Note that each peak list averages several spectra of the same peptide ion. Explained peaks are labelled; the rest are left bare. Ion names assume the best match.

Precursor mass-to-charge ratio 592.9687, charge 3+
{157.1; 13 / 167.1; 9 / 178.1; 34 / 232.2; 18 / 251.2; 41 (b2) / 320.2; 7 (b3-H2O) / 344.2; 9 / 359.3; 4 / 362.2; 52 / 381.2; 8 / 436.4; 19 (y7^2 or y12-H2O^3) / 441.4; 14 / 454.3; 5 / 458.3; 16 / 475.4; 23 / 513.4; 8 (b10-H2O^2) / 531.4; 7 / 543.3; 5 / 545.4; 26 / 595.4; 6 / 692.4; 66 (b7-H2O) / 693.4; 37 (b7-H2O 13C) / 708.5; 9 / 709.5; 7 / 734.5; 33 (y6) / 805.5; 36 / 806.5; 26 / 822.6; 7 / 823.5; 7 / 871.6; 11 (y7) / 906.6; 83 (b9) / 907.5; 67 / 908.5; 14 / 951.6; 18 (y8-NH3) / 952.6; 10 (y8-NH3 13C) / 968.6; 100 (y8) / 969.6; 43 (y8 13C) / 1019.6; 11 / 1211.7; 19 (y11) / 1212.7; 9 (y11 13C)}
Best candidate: YSSDISGVPHFVINNK
Confidence in the match: 0.90
Modifications: none | Elemental formula: C80H121N21O25 | Monoisotopic mass: 1775.8842 Da

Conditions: Sample source (organism): Zea mays. The spectra were recorded with HCD fragmentation. Fragments were measured at unit resolution, so match them within 0.5 m/z.